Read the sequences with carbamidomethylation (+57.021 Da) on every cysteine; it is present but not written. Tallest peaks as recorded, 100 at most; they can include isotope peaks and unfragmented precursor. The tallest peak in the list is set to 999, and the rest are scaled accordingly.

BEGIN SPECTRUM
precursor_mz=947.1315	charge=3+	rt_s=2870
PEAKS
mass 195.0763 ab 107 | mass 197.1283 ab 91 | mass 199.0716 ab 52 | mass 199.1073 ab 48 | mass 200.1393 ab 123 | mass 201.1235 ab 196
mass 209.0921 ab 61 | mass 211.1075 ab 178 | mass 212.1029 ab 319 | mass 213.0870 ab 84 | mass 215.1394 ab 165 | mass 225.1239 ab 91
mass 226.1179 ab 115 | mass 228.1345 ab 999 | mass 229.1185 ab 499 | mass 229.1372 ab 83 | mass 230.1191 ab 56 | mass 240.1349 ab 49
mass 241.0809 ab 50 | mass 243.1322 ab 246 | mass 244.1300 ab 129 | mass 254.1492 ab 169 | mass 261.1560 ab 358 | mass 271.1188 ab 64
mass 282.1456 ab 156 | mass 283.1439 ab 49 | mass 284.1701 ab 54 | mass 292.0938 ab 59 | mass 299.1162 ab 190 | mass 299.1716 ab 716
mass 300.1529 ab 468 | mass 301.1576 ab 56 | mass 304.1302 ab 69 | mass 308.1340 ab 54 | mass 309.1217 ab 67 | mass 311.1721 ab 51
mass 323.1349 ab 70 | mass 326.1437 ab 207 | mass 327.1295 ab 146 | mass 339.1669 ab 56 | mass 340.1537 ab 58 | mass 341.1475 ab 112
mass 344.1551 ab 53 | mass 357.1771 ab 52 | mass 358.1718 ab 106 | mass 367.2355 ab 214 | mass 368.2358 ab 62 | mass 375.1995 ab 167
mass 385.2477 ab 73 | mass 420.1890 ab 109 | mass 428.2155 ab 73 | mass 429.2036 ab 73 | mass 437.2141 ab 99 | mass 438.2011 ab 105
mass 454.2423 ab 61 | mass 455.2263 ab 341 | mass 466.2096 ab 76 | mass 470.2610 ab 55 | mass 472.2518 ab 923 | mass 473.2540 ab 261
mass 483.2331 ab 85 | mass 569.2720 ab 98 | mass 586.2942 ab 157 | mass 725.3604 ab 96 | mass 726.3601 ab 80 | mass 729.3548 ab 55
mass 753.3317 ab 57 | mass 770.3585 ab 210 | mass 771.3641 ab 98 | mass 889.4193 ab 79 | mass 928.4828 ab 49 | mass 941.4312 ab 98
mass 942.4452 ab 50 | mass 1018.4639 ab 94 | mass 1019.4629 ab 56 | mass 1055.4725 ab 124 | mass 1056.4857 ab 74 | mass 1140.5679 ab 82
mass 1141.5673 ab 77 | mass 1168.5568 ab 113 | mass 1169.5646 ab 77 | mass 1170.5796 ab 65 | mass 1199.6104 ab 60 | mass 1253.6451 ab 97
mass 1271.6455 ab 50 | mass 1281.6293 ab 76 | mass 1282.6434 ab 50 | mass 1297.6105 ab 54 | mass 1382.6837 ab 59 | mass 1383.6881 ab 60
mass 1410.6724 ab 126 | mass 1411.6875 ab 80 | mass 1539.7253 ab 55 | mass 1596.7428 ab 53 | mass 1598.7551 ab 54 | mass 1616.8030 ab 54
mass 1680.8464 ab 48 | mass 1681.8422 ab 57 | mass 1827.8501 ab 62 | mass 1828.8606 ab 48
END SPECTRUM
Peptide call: LNALEPDNRIESEGGLIETW[Oxidation]NPNNK
Probability correct: 0.40
Alternatives: n/a
Fragment matches:
  200.1393 a2
  211.1075 b2-NH3
  228.1345 b2
  229.1372 b2 13C
  244.1300 y2-NH3
  261.1560 y2
  282.1456 b3-NH3
  299.1716 b3
  326.1437 int NPN
  327.1295 int PDN
  357.1771 int EGGL
  358.1718 y3-NH3
  375.1995 y3
  428.2155 int NALE
  454.2423 y4-H2O
  455.2263 y4-NH3
  472.2518 y4
  473.2540 y4 13C
  483.2331 int PDNR
  569.2720 y5-NH3
  586.2942 y5
  725.3604 int PDNRIE
  726.3601 int PDNRIE 13C
  889.4193 y7
  1018.4639 y8
  1019.4629 y8 13C

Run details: Proteolytic enzyme: trypsin. MS2 fragmentation method: HCD.